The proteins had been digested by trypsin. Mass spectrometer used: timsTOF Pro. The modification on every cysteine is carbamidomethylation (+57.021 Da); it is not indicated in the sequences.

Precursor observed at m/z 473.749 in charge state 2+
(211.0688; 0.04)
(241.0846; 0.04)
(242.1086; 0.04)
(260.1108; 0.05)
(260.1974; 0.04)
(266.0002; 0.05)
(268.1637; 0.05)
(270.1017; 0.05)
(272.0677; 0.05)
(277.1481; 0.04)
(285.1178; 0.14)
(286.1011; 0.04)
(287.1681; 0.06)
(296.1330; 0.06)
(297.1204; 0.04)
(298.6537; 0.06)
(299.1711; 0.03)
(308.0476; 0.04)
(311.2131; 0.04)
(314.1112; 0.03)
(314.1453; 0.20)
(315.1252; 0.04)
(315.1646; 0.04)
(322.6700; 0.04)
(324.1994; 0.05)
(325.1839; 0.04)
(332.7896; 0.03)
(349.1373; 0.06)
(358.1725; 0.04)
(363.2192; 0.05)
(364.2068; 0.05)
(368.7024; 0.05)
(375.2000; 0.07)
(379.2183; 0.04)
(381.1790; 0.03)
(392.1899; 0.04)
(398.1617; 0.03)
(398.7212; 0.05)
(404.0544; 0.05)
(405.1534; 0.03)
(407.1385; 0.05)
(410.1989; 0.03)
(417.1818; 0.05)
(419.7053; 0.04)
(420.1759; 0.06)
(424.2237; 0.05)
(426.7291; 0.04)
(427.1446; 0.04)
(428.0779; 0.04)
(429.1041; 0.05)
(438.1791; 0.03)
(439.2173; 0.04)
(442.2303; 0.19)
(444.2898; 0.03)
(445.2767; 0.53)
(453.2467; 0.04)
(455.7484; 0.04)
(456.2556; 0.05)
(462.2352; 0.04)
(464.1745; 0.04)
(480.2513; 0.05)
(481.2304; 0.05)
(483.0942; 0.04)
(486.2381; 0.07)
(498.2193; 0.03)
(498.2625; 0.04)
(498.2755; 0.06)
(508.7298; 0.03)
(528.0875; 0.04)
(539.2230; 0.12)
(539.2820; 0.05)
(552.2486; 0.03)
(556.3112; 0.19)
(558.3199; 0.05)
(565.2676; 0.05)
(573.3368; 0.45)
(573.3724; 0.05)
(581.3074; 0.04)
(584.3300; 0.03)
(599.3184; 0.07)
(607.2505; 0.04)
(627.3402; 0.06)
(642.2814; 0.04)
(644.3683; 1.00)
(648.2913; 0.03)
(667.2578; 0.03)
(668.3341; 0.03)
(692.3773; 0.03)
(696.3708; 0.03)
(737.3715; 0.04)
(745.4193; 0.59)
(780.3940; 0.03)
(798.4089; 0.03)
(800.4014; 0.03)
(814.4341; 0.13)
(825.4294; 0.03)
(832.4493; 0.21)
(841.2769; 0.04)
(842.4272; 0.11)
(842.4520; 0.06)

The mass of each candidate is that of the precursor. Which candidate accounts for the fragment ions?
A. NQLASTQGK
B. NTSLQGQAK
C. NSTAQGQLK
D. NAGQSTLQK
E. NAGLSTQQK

(C)

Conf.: secure
Fragment assignments:
260.20: y2
285.12: b3-H2O
286.10: b3-NH3
287.17: y5(2+)
299.17: int. GQL
314.15: int. QGQ
358.17: int. TAQG
364.21: y7-H2O(2+)
445.28: y4
556.31: y5-NH3
573.34: y5
627.34: y6-NH3
644.37: y6
745.42: y7
800.40: b8
814.43: y8-H2O
832.45: y8